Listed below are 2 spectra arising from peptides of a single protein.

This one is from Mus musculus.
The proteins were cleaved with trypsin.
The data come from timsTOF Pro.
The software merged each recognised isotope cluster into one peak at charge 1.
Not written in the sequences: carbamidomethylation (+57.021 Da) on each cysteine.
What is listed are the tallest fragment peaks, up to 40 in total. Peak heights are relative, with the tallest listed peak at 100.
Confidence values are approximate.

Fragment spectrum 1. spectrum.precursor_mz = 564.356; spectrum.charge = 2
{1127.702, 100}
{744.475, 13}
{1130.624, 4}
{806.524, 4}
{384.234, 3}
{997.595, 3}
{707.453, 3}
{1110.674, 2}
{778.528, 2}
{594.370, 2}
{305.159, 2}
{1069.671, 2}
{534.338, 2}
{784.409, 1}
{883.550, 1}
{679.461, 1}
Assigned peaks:
305.159 y2-NH3
384.234 b3
534.338 y4
594.370 b5
679.461 a6
707.453 b6
744.475 y6
778.528 a7
806.524 b7
883.550 y7-NH3
997.595 y8-NH3
1127.702 prec
Top candidate: INRPIIVFR
Conf.: firm, 99%

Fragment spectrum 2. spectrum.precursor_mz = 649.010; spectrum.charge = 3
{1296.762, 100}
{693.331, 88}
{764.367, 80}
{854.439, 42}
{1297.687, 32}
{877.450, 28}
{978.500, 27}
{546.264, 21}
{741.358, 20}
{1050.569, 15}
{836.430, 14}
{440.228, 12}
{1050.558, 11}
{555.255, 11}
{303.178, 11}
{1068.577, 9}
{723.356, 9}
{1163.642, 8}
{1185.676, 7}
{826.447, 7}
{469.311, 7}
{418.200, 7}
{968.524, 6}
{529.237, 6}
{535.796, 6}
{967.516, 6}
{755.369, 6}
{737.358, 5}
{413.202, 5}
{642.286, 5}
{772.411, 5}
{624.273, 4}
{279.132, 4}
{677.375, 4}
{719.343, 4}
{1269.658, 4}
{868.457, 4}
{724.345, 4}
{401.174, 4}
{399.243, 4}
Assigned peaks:
303.178 y2
401.174 y3-NH3
418.200 y3
440.228 b4
529.237 y4-NH3
546.264 y4
555.255 int(PWGVD)
642.286 int(PWGVDS)
693.331 y5
741.358 b7
764.367 y6
826.447 a8
836.430 b8-H2O
854.439 b8
877.450 y7
967.516 b9
968.524 b9 13C
978.500 y8
1050.558 b10-H2O
1068.577 b10
1163.642 b11-H2O
Top candidate: VPWGVDSLITLAFQDQR
Conf.: firm, 99%

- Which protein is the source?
  Fascin (Fscn1, Q61553).

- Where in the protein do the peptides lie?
  VPWGVDSLITLAFQDQR (169-185), INRPIIVFR (381-389).

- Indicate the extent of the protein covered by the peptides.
  Sequence coverage: 26/493 residues, 5%.